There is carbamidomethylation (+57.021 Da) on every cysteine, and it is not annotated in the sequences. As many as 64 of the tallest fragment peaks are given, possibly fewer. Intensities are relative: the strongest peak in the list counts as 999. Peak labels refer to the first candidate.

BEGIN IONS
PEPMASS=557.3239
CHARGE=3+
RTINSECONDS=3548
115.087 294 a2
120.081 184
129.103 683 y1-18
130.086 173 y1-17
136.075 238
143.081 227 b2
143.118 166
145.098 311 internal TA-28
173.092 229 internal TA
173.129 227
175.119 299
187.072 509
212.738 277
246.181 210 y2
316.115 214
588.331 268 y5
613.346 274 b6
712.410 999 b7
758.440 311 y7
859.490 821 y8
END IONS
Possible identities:
* AANRVTVVTAVDNLVK | 90%
Elemental formula: C72H128N22O23; Precursor mass error: -1.4 ppm; Share of listed intensity explained: 69%; Protein match: N-acetyl-gamma-glutamyl-phosphate reductase (argC, A0ACD4BA41)

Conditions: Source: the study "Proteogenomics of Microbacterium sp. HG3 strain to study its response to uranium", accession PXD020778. The sample is from Microbacterium sp. Sample details: strain: HG3. Protein digestion was performed with trypsin. Which instrument? Q Exactive HF.